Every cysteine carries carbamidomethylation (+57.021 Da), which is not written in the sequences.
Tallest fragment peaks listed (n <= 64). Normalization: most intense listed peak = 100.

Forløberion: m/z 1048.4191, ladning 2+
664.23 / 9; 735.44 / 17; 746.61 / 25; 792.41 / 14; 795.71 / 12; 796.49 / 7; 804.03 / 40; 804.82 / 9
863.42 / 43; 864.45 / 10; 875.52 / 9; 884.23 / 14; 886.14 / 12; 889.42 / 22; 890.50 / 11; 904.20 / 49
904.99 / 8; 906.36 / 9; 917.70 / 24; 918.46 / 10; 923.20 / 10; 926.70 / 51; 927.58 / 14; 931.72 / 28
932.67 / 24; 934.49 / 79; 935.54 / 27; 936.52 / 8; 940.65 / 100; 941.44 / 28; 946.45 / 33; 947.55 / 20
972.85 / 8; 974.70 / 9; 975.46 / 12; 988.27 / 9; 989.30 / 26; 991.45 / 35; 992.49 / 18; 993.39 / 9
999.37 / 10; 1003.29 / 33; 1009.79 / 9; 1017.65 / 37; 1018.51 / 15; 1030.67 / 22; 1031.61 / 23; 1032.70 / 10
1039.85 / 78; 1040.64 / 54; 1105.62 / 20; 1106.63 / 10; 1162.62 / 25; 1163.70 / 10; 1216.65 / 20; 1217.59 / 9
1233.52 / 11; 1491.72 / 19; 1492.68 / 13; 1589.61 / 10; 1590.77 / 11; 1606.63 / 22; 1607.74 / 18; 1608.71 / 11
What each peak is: 1105.62: y9, 1162.62: y10, 1233.52: y11, 904.20: y16²⁺, 735.44: b5, 792.41: b6, 863.42: b7, 934.49: b8, 991.45: b9, 1216.65: b11, 1491.72: b13, 1606.63: b14, 804.03: b14²⁺, 940.65: b16²⁺, 1589.61: b14-NH3, 906.36: a8, 1039.85: precursor-H2O²⁺, 864.45: b7 M+1, 935.54: b8 M+1, 992.49: b9 M+1, 1106.63: y9 M+1, 1163.70: y10 M+1, 1217.59: b11 M+1, 1492.68: b13 M+1, 1590.77: b14-NH3 M+1, 1607.74: b14 M+1
Suggested sequence: CECREGAAGPKCDDCLPT (very high)
Chemical formula: C80H130N26O32S4 | Theoretical neutral mass: 2094.8227 Da | Precursor error: +0.4 ppm | Neutral mass: 2094.824 Da | Specificity: one end was not made by the enzyme | Order not fixed by the main ion series: C1-E2, C3-E5, P10-K11, C12-D13, C15-L16, P17-T18

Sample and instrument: Biological source: Homo sapiens. The sample: strain: Expi293F; material: purified protein from PI-PLC-released cell supernatant; genotype: transient expression of HA-NTNG2; extract: HA affinity purification, in-gel chymotrypsin digest. Protein digestion was performed with chymotrypsin. Instrument used: LTQ Orbitrap Velos. Fragment tolerance: 0.5 m/z.